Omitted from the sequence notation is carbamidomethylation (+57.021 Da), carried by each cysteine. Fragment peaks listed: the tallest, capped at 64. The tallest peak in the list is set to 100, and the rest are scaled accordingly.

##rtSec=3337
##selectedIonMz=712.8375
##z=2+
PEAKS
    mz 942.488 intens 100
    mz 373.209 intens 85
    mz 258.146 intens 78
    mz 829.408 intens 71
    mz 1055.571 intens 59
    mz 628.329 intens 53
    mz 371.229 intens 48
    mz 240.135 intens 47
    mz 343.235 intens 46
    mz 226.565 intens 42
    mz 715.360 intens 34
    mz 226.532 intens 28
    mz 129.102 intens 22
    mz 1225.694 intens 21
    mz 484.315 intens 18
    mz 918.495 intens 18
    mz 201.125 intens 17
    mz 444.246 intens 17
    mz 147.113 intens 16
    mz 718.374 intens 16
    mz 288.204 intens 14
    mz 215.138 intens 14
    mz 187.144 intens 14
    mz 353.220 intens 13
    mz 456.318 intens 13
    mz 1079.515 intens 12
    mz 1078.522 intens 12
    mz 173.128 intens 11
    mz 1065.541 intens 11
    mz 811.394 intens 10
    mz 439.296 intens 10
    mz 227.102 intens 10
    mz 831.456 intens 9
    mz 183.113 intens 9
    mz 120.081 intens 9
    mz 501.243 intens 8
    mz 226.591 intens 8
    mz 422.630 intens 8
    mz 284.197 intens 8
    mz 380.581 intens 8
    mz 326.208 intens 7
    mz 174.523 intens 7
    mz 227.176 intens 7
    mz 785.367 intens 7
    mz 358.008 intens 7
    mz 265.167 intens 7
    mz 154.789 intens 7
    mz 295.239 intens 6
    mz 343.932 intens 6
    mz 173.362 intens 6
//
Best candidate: ASSTCSLSLDDLR - 90%
Elemental formula: C56H97N17O24S
Precursor mass error: -0.6 ppm
Explained intensity: 6%
Backbone bonds with an ion: 5 of 12
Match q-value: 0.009
Measured neutral mass: 1423.660 Da
Stretches of unproven order: A1-T4, S8-D11, L12-R13
Ion assignments:
288.20,y2
718.37,y6
831.46,y7
918.50,y8
1078.52,y9

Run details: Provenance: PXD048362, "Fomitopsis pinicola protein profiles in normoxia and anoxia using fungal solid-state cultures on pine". The sample was obtained from Fomitopsis pinicola. Enzyme used for proteolysis: trypsin. For these measurements the instrument was Orbitrap Exploris 480.